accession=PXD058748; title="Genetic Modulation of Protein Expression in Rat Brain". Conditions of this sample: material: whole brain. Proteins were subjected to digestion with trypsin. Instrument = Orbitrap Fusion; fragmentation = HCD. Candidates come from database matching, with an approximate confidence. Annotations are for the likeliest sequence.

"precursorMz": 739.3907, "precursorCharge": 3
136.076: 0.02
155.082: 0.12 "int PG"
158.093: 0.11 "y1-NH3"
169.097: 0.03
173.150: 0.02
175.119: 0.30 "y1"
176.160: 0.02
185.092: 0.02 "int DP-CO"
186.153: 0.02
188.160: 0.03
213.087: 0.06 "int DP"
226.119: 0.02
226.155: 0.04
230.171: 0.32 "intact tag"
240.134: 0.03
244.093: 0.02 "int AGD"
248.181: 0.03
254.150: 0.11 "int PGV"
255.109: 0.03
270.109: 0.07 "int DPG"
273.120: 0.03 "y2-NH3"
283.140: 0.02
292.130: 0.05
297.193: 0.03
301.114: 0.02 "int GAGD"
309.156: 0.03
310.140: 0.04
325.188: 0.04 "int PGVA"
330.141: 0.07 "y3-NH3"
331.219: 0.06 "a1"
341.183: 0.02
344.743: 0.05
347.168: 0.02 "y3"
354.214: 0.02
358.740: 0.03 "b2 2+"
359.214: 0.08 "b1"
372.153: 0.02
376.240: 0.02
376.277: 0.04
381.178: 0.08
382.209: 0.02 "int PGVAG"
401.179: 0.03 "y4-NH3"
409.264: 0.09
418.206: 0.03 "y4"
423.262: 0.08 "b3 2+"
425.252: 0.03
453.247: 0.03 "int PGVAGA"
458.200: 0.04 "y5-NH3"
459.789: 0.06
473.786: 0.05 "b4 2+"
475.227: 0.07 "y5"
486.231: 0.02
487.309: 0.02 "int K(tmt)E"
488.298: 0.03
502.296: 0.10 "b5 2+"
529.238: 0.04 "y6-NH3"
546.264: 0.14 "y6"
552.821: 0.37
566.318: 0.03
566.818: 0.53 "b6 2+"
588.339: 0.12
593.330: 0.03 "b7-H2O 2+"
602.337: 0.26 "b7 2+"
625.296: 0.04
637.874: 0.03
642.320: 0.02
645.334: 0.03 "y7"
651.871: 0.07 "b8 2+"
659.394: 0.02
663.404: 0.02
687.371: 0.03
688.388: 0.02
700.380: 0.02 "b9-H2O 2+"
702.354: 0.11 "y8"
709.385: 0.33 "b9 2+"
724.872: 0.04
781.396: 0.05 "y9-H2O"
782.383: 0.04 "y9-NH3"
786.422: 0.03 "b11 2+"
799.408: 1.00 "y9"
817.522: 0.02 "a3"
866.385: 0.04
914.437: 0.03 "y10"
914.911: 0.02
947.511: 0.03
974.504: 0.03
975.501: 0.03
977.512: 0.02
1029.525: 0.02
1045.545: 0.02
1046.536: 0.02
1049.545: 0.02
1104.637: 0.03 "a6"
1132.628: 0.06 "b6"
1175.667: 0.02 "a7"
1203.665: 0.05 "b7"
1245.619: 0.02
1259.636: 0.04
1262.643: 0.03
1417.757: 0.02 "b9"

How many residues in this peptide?
Number of residues: 18.

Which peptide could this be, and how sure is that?
(tmt)-EK(tmt)ETGEAVDPGVAGAGDR
Est. probability: 99%
Close rivals: nothing close

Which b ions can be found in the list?
b1, b2, b3, b4, b5, b6, b7, b8, b9 and b11.

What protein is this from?
Glutamate-rich 5 (Erich5, F1M6T7), residues 361 to 378.